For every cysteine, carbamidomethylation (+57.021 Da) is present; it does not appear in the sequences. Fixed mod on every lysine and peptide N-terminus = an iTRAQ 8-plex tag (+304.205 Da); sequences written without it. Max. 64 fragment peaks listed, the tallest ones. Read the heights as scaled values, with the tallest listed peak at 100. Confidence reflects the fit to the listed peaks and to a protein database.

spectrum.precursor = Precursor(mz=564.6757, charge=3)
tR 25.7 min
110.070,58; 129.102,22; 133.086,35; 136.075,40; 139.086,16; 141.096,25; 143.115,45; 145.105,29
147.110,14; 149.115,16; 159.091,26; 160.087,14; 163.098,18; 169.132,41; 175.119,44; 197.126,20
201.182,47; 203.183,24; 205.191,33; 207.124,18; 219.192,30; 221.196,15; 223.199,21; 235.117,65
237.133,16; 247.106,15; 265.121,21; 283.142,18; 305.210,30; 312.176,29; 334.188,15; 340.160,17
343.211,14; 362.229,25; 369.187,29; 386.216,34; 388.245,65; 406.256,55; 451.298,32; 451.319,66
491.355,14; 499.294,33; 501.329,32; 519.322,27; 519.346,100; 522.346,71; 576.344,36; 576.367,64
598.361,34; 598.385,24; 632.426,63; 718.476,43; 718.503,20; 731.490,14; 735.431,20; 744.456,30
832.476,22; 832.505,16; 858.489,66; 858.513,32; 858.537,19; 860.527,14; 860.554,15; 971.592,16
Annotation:
  175.119 y_1 +R
  386.216 y_3 +PN
  499.294 y_4 +I
  598.361 y_5 +V
  735.431 y_6 +H
  832.476 y_7 +P
  406.256 b_1 +T
  519.346 b_2 +L
  632.426 b_3 +I
  731.490 b_4 +V
  860.527 b_5 +E
  369.187 y_3-NH3
  501.329 b_2-H2O
  491.355 a_2
  334.188 internal-PHV
  110.070 immonium H
  305.210 cleaved tag
Proposed sequence: TLIVEPHVIPNR
Confidence in the match: very high
PTMs: only the fixed ones
Mass error: +0.9 ppm
Organism: Felis catus
Observed mass: 1691.005 Da

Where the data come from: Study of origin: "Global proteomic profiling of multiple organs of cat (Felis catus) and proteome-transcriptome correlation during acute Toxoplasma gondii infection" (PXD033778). Organism: Felis catus. Digestion of the proteins employed trypsin. The mass spectrometer used for acquisition was TripleTOF 5600.